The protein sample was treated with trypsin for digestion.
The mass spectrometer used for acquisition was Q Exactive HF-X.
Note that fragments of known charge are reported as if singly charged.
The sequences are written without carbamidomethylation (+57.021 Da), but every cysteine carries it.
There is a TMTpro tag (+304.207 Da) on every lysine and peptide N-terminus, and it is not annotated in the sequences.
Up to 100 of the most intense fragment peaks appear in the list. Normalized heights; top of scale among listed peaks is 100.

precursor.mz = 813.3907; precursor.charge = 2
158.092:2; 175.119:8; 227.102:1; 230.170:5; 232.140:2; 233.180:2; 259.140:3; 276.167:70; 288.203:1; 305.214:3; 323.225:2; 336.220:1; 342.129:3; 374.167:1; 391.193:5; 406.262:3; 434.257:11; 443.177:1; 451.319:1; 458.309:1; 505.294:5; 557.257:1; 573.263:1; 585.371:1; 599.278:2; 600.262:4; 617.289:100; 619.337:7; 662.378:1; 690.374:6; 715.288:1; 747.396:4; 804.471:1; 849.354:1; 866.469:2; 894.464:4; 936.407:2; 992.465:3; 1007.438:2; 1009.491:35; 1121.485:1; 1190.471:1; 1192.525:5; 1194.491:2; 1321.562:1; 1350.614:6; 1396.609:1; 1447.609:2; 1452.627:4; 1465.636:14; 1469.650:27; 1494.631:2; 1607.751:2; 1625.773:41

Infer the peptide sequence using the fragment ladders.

At charge 2+, a precursor m/z of 813.3907 gives a neutral mass of 1624.767 Da.

Take water plus a proton (19.018) as the start and read the y series from the C-terminus:
y1 175.119: +156.101 = R
y2 276.167: +101.048 = T
y3 391.193: +115.026 = D
y5 617.289: +226.096 = a gap, perhaps E + P
y ion 936.407: +319.118 = a gap (residues unknown)
y ion 1007.438: +71.031 = A
y ion 1121.485: +114.047 = N
y ion 1192.525: +71.040 = A
Difference between MH+ and the last y ion: 433.25 = E with the terminal +304.21

b ions: N-terminus first, starting mass one proton (1.007):
b1 434.257: +433.250 = E with the terminal +304.21
b2 505.294: +71.037 = A
b3 619.337: +114.043 = N
b4 690.374: +71.037 = A
b5 747.396: +57.022 = G
b6 894.464: +147.068 = F
b7 1009.491: +115.027 = D
b ion 1350.614: +341.123 = a gap (residues unknown)
What is left from the last b ion to MH+ less water: 257.15 = a gap, perhaps R + T

Combined: EANAGFD<226.096>DTR. These steps give only the mass of each gap.

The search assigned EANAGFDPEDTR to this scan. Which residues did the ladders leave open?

Gap 226.096 -> PE (226.095)
Peptide mass: 1624.765 Da (calculated).

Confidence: very high
Identified fragments: {"158.092": "y1-NH3", "175.119": "y1", "227.102": "int(PE)", "259.140": "y2-NH3", "276.167": "y2", "305.214": "cleaved tag", "342.129": "int(DPE)", "374.167": "y3-NH3", "391.193": "y3", "406.262": "a1", "434.257": "b1", "443.177": "int(PEDT)", "505.294": "b2", "599.278": "y5-H2O", "600.262": "y5-NH3", "617.289": "y5", "619.337": "b3", "662.378": "a4", "690.374": "b4", "715.288": "y6-NH3", "747.396": "b5", "866.469": "a6", "894.464": "b6", "936.407": "y8", "992.465": "b7-NH3", "1007.438": "y9", "1009.491": "b7", "1121.485": "y10", "1192.525": "y11", "1350.614": "b10", "1625.773": "precursor"}